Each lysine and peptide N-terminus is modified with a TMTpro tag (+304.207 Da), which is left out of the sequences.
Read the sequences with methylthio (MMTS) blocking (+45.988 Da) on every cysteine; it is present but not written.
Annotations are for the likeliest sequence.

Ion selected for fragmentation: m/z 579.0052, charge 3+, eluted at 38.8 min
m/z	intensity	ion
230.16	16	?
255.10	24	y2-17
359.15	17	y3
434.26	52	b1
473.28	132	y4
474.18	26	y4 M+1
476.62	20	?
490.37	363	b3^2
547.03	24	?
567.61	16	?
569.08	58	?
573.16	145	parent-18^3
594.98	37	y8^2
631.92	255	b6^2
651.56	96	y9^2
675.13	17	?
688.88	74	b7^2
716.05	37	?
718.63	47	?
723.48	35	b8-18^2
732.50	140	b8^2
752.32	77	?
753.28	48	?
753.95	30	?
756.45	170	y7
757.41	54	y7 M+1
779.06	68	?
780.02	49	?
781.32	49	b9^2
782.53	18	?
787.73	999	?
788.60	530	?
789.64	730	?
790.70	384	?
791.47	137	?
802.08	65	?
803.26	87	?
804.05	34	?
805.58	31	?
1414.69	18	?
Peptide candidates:
1. ELKPGENSPR - 0.99
Mods: only the fixed ones
Elemental formula: C63[13C]14H129N17[15N]4O23
Monoisotopic mass: 1733.9921 Da
From protein: ALK tyrosine kinase receptor (ALK, Q9UM73)
Measured neutral mass: 1733.994 Da
Order taken from the database: P4-E6

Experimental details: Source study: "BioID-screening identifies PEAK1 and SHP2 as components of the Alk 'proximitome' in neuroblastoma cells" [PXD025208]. The specimen is from Homo sapiens. Conditions of this sample: strain: neuroblastoma cell line expressing inducible ALK-BirA*; material: cells; extract: streptavidin pull-down of biotinylated proteins. Cleavage enzyme: trypsin. MS instrument: Orbitrap Fusion Lumos | fragmentation: CID. Fragment m/z values are accurate only to about 0.5.